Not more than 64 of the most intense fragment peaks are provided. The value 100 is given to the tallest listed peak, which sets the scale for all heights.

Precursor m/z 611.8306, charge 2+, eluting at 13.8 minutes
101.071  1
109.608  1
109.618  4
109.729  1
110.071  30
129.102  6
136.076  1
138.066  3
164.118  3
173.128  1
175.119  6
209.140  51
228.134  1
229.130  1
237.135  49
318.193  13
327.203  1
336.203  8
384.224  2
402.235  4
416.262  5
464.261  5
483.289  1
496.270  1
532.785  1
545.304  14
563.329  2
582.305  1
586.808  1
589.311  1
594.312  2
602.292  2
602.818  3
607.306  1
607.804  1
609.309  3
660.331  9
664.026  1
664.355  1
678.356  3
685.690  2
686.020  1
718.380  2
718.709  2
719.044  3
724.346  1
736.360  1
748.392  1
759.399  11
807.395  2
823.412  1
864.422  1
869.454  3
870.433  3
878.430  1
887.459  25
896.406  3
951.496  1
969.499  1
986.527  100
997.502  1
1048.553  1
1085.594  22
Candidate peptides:
1. HVVQVDEGIAR 0.99
Modifications: none | Elemental formula: C52H87N17O17 | Precursor error: +0.1 ppm | Explained intensity: 84% | Bond coverage: 9 of 10 | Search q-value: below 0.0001 | Neutral mass: 1221.647 Da | Stretches of unproven order: I9-A10
Peak assignments: 101.071 imm. Q | 110.071 imm. H | 175.119 y1 | 209.140 a2 | 228.134 VQ internal | 229.130 y2-NH3 | 237.135 b2 | 318.193 b3-H2O | 327.203 VVQ internal | 336.203 b3 | 416.262 y4 | 464.261 b4 | 545.304 y5 | 563.329 b5 | 660.331 y6 | 678.356 b6 | 759.399 y7 | 807.395 b7 | 864.422 b8 | 869.454 y8-H2O | 870.433 y8-NH3 | 887.459 y8 | 969.499 y9-NH3 | 986.527 y9 | 1085.594 y10

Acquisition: Sampled organism(s): Akkermansia muciniphila ATCC BAA-835. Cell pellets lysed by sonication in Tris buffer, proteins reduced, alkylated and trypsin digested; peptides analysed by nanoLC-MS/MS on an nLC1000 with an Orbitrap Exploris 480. The sample: strain: MucT (ATCC BAA-835); material: cells; medium: basal medium; treatment: vehicle control; time: 12 h. Protein cleavage by trypsin. Instrument used: Orbitrap Exploris 480. Fragmentation used: HCD.